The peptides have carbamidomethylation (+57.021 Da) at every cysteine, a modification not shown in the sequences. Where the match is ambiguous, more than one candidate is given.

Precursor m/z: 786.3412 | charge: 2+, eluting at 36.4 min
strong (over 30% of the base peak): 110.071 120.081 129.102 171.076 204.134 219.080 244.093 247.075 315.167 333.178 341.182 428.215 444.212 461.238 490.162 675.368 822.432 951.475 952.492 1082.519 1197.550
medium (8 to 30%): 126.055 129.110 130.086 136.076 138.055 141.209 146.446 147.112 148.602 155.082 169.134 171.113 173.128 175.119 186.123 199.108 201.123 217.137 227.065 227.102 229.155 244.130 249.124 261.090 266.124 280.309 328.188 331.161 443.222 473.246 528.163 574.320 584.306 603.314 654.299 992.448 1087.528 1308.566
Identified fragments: 120.08 imm F, 129.10 y1-H2O, 130.09 y1-NH3, 147.11 y1, 186.12 y2-H2O, 204.13 y2, 219.08 a2, 244.09 internal-QD, 247.08 b2, 249.12 internal-FT, 261.09 internal-ME, 315.17 y3-H2O, 333.18 y3, 428.22 internal-IQEG, 443.22 y4-H2O, 444.21 y4-NH3, 461.24 y4, 490.16 b4, 574.32 y5, 654.30 y11-H2O++, 675.37 y6, 822.43 y7, 951.48 y8, 1082.52 y9, 1197.55 y10, 1308.57 y11-NH3
Peptide matches:
1. DMQDMEFTIQEGK, firm
Modified residues: none
Elemental formula: C65H102N16O25S2
Calculated mass: 1570.6643 Da
Precursor mass error: +2.2 ppm
Explained intensity: 64%
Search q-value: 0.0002
Source protein: Pyruvate, phosphate dikinase (ppdK, B0MAG9)
Position in protein: 318-330
Order not shown by the fragments: D1-M2

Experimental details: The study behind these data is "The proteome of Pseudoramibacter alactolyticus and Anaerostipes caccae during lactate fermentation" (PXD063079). The study's record names Anaerostipes caccae and Pseudoramibacter alactolyticus. Protease: trypsin. Fragmentation was carried out by HCD, with Q Exactive as the instrument.